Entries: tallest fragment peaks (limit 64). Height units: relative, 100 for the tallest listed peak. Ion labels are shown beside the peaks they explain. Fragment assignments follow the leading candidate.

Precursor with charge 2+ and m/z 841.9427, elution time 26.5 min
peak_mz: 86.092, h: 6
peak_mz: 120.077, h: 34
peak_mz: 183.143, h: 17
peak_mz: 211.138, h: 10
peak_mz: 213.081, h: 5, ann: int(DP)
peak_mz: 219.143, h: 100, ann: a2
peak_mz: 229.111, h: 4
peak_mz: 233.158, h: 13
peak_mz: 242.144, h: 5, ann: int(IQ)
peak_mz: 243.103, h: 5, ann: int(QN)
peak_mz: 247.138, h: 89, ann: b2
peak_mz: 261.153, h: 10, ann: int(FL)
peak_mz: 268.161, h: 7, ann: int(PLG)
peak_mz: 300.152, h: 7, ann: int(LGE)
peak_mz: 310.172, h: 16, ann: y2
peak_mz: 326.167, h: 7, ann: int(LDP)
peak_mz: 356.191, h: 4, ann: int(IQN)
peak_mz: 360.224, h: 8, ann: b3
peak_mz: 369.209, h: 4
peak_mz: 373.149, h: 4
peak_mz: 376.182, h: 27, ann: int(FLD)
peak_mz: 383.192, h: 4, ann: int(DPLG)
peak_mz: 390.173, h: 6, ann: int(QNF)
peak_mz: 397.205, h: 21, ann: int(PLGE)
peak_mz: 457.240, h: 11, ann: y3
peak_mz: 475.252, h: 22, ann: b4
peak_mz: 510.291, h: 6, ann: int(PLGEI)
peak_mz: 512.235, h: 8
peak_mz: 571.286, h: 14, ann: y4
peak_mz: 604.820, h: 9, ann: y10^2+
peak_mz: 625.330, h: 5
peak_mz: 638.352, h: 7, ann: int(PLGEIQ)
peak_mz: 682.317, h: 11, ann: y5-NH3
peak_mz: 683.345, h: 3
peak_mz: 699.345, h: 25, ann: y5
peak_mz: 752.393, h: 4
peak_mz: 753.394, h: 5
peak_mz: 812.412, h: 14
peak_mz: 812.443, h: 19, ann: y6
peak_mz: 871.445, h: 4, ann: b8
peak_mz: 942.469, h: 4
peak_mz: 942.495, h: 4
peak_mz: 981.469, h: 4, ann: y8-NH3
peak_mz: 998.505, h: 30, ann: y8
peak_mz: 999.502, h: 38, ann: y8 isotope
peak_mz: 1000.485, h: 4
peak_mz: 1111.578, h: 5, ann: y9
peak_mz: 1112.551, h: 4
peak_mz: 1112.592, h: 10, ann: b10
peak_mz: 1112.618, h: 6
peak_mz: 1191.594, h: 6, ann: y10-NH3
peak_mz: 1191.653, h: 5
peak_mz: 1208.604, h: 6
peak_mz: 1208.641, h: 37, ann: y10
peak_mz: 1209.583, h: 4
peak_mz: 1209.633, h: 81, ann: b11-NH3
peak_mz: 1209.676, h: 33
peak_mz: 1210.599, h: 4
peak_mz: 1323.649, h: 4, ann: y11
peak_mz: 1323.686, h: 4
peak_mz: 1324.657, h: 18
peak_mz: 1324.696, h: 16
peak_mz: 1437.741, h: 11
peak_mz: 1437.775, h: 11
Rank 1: VFLDPLGEIQNFYK
Est. probability: 99%
Theoretical neutral mass: 1681.8716 Da
Precursor mass error: -0.4 ppm
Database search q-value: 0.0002
Source protein: Adenylate kinase (adk, P56104)
Protein positions: 148-161
Order taken from the database: V1-F2, G7-E8, Y13-K14

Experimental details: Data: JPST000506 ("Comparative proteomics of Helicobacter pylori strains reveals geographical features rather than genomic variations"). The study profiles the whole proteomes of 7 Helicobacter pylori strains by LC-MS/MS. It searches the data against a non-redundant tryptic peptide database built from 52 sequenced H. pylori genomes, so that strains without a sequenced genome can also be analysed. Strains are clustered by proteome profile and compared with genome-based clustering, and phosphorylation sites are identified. Sample details: organism: Helicobacter pylori. Proteins were proteolysed with trypsin.